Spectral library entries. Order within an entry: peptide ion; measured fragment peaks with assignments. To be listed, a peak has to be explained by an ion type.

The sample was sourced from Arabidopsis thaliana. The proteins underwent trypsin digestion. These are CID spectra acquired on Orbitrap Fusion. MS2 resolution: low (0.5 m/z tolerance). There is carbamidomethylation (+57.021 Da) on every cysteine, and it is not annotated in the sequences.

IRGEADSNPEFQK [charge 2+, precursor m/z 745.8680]
258.17 : 343 = y2-NH3, 422.31 : 176 = y3, 527.45 : 190 = b5, 631.39 : 280 = y5-NH3,
642.41 : 829 = b6, 729.19 : 356 = b7, 737.05 : 692 = precursor-H2O^2+, 843.36 : 1000 = b8,
844.47 : 187 = b8 iso1, 849.38 : 379 = y7, 850.42 : 214 = y7 iso1, 1069.44 : 598 = b10,
1216.71 : 426 = b11, 1217.67 : 236 = b11 iso1, 1221.70 : 170 = y11, 1344.60 : 212 = b12,
1345.40 : 210 = b12 iso1
Confidence in the match: very high, 99%